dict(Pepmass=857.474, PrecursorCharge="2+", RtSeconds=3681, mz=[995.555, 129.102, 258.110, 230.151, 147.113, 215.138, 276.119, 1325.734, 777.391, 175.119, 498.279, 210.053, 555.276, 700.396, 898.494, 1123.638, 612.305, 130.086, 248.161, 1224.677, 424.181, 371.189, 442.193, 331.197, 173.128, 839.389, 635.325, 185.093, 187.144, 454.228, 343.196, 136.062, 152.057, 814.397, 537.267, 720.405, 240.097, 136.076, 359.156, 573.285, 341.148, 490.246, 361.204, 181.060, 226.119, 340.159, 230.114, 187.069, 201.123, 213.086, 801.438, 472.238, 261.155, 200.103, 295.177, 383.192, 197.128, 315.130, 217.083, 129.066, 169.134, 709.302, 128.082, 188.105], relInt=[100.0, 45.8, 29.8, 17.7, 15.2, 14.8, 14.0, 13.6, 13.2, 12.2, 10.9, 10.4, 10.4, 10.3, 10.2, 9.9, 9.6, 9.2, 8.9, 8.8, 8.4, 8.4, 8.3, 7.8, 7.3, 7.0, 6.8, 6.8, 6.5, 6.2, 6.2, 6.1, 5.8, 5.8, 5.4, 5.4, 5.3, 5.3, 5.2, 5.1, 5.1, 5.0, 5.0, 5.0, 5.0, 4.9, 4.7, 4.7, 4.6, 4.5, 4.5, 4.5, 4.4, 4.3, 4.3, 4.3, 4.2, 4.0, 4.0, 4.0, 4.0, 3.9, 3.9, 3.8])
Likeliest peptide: SSTITTKPPTPNQITK (99%)
Mods: none | Calculated mass: 1712.9309 Da | Intensity explained: 62% | Bonds covered: 10 of 15 | Protein's organism: Caenorhabditis elegans | Specificity: one end was not made by the enzyme | Order not fixed by the main ion series: S1-T3, P11-I14
Annotated peaks:
129.102: y1-H2O
130.086: y1-NH3
147.113: y1
187.144: internal TI-CO
197.128: internal TI-H2O
215.138: internal TI
230.151: y2-H2O
248.161: y2
258.110: b3-H2O
276.119: b3
331.197: internal TTK
340.159: internal PNQ
343.196: internal QIT
371.189: b4-H2O
472.238: b5-H2O
490.246: b5
498.279: y9++
573.285: b6-H2O
700.396: y6
801.438: y7
898.494: y8
995.555: y9
1123.638: y10
1224.677: y11
1325.734: y12

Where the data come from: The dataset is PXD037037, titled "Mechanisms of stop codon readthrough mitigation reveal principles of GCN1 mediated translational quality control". The study covers Caenorhabditis elegans and Homo sapiens. The proteins had been digested by trypsin. These are HCD spectra acquired on Q Exactive HF.